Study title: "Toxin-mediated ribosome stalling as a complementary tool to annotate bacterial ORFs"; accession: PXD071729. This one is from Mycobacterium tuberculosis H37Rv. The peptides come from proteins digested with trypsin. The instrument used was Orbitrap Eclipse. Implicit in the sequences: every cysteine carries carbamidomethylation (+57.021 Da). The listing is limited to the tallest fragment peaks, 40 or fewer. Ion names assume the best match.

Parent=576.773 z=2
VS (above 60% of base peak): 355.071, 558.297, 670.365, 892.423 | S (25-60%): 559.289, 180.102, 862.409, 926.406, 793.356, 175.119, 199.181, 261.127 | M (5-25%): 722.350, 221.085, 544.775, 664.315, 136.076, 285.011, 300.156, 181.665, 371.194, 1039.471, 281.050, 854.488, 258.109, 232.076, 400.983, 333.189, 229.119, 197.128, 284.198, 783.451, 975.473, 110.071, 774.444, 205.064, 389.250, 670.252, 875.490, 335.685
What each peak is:
y1	175.119
b2-64	197.128
b2	261.127
y3	389.250
parent-64^2+	544.775
y5	664.315
y6	793.356
y7	892.423
y8	1039.471
Sequence: LM(ox)VECDTIR
Confidence: very strong, 99%
PTMs: oxidation on M2
Molecular formula: C46H81N13O17S2
Monoisotopic mass: 1151.5315 Da
Matched intensity: 24%
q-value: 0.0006
Organism: Mycobacterium tuberculosis